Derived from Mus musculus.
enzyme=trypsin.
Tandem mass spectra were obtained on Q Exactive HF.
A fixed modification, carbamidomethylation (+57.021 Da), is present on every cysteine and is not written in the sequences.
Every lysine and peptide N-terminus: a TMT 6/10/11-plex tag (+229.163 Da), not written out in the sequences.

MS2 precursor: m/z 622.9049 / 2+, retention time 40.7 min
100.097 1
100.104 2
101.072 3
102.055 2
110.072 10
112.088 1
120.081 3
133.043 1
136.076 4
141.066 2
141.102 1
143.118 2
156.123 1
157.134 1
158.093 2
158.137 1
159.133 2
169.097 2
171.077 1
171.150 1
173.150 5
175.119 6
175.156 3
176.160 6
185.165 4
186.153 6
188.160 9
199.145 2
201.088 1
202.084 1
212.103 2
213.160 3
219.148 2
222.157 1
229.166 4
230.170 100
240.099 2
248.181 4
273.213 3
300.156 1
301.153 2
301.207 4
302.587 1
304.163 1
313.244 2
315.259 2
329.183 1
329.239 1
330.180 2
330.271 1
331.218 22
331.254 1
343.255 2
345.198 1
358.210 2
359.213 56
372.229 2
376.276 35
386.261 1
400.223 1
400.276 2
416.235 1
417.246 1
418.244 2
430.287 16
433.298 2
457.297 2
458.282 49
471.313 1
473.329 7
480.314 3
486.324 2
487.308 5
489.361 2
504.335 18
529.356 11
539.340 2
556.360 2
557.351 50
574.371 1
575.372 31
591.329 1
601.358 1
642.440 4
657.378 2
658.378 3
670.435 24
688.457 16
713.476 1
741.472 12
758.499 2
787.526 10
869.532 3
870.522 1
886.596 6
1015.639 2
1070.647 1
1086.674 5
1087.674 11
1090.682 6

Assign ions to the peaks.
{"376.276": "y1 +K", "504.335": "y2 +Q", "575.372": "y3 +A", "688.457": "y4 +I", "787.526": "y5 +V", "886.596": "y6 +V", "359.213": "b1 +E", "458.282": "b2 +V", "557.351": "b3 +V", "670.435": "b4 +I", "741.472": "b5 +A", "869.532": "b6 +Q", "486.324": "y2-H2O", "487.308": "y2-NH3", "539.340": "b3-H2O", "331.218": "a1", "430.287": "a2", "529.356": "a3", "642.440": "a4", "713.476": "a5", "171.150": "VV-CO internal", "185.165": "VI-CO internal", "199.145": "VV internal", "213.160": "VI internal", "101.072": "Imm-Q", "102.055": "Imm-E", "230.170": "intact tag"}

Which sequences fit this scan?
EVVIAQK (firm)

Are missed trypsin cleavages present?
It has none.